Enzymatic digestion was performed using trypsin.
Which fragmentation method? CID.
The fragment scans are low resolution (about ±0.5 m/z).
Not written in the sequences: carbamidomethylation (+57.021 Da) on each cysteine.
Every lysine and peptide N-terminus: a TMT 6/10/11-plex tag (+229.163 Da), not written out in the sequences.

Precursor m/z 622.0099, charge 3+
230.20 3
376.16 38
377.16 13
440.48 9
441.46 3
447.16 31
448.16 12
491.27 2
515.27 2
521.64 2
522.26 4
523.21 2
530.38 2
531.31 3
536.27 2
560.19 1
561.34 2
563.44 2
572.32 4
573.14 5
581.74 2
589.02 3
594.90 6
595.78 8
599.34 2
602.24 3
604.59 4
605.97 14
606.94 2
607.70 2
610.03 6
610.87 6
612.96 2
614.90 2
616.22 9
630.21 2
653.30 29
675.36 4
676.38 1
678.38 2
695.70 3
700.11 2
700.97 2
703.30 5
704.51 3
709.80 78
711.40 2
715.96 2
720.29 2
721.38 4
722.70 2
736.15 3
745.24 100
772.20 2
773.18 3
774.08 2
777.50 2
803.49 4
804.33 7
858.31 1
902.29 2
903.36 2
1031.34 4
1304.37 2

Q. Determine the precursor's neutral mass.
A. 1863.008 Da, obtained as 3 × (m/z − 1.00728).

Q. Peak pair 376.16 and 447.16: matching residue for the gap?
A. The residue matching the gap of 71.00 is alanine (A), residue mass 71.04.

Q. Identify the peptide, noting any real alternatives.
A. {"M[+15.9949]VSPIESAEDLAK": 0.99}

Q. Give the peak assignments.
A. 376.16 y1; 447.16 y2; 521.64 b8-H2O 2+; 595.78 b9 2+; 616.22 precursor-H2O 3+; 653.30 b10 2+; 675.36 y4; 676.38 y4 isotope; 709.80 b11 2+; 745.24 b12 2+; 804.33 y5; 902.29 b6; 1304.37 b10

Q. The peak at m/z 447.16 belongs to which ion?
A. The annotation at m/z 447.16 is y2, which stands for the last 2 residues (AK), charge 1+.

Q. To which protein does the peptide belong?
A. Glutamate receptor 3 (GRIA3, P42263, Homo sapiens), residues 661 to 673 (not unique: other genes encoding it, 6).

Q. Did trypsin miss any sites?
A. Zero.

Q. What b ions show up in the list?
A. b6, b9, b10, b11 and b12.